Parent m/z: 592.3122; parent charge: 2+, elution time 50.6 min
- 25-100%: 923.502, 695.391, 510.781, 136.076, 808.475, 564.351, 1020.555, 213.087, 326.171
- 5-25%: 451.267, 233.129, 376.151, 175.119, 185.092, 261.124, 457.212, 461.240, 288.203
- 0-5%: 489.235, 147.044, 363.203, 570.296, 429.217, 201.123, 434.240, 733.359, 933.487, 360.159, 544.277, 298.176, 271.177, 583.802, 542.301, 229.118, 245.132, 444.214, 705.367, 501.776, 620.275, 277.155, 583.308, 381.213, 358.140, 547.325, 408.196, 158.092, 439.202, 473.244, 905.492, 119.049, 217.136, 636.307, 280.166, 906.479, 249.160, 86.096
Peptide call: YPDLMLYLR (confidence 99%)
Monoisotopic mass: 1182.6107 Da | Explained intensity: 96% | Cleavages seen: 8 of 8 | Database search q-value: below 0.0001 | Order not fixed by the main ion series: none
Interpreted peaks: [(86.096, "immonium L/I"), (136.076, "immonium Y"), (158.092, "y1-NH3"), (175.119, "y1"), (185.092, "int PD-CO"), (201.123, "int DL-CO"), (213.087, "int PD"), (217.136, "int LM-CO"), (229.118, "int DL"), (233.129, "a2"), (245.132, "int LM"), (249.160, "int LY-CO"), (261.124, "b2"), (271.177, "y2-NH3"), (277.155, "int LY"), (288.203, "y2"), (326.171, "int PDL"), (358.140, "b3-H2O"), (360.159, "int DLM"), (376.151, "b3"), (408.196, "int MLY"), (434.240, "y3-NH3"), (451.267, "y3"), (457.212, "int PDLM"), (461.240, "a4"), (473.244, "int DLML"), (489.235, "b4"), (501.776, "y8-H2O^2"), (510.781, "y8^2"), (547.325, "y4-NH3"), (564.351, "y4"), (570.296, "int PDLML"), (583.308, "precursor-H2O^2"), (583.802, "precursor-NH3^2"), (620.275, "b5"), (695.391, "y5"), (705.367, "a6"), (733.359, "b6"), (808.475, "y6"), (905.492, "y7-H2O"), (906.479, "y7-NH3"), (923.502, "y7"), (1020.555, "y8")]

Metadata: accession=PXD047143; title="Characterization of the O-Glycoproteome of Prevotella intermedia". The sample derives from Prevotella intermedia ATCC 25611 = DSM 20706. Recorded for this sample: strain: ATCC 25611. The digesting enzyme was trypsin. For these measurements the instrument was Orbitrap Fusion Lumos.